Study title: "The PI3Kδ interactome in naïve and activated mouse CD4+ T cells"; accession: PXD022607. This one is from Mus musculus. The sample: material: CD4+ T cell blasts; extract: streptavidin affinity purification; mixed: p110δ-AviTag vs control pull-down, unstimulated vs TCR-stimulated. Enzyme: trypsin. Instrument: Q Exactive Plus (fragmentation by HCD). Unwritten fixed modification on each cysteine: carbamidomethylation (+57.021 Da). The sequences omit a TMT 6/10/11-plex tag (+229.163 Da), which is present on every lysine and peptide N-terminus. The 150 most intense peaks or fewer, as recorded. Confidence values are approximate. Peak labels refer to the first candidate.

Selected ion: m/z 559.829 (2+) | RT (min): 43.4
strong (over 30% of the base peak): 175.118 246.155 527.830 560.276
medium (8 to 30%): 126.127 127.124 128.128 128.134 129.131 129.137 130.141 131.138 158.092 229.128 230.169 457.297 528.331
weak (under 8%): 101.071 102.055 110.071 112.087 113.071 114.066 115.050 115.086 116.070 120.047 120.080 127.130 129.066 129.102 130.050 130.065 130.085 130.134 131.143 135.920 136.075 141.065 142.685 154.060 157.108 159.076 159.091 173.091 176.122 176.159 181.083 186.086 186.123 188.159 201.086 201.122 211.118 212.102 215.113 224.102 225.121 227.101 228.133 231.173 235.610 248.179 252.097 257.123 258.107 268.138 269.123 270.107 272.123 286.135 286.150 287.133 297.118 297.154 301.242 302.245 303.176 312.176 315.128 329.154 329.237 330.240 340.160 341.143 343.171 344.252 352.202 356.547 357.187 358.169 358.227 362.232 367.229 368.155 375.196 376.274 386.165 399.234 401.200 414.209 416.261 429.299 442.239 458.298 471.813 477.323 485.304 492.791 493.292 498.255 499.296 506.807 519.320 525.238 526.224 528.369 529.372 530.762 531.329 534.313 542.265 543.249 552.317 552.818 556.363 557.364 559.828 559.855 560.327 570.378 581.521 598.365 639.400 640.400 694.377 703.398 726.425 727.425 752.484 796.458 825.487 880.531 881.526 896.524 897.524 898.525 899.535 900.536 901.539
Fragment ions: 101.071 -> Imm-Q; 112.087 -> Imm-R-NH3; 126.127 -> tag reporter; 127.124 -> tag reporter; 127.130 -> tag reporter; 128.128 -> tag reporter; 128.134 -> tag reporter; 129.131 -> tag reporter; 129.137 -> tag reporter; 130.134 -> tag reporter; 130.141 -> tag reporter; 131.138 -> tag reporter; 131.143 -> tag reporter; 157.108 -> y1-H2O; 158.092 -> y1-NH3; 175.118 -> y1; 176.122 -> y1 isotope; 230.169 -> cleaved tag; 231.173 -> cleaved tag isotope; 286.150 -> y2-NH3; 301.242 -> a1; 302.245 -> a1 isotope; 303.176 -> y2; 329.237 -> b1; 330.240 -> b1 isotope; 399.234 -> y3-NH3; 416.261 -> y3; 429.299 -> a2; 457.297 -> b2; 458.298 -> b2 isotope; 499.296 -> y4-CH4SO; 527.830 -> prec-CH4SO^2; 528.331 -> prec-CH4SO^2 isotope; 528.369 -> a3; 529.372 -> a3 isotope; 556.363 -> b3; 557.364 -> b3 isotope; 559.828 -> prec^2; 560.327 -> prec^2 isotope; 598.365 -> y5-CH4SO; 639.400 -> b4-CH4SO; 640.400 -> b4-CH4SO isotope; 703.398 -> b4; 726.425 -> y6-CH4SO; 727.425 -> y6-CH4SO isotope; 752.484 -> b5-CH4SO
Candidate: VQVM(+15.99)LQR [confident, 98%]
Mods: oxidation on M4 | Formula: C45[13C]4H88N13[15N]O13S | Calculated mass: 1117.6481 Da | Matched intensity: 49% | Cleavages seen: 6 of 6 | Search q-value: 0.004 | Protein: Capping protein, Arp2/3 and myosin-I linker protein 2 (Carmil2, Q3V3V9) | Location: 1101-1107 | Organism: Mus musculus | Measured neutral mass: 1117.643 Da | Order taken from the database: none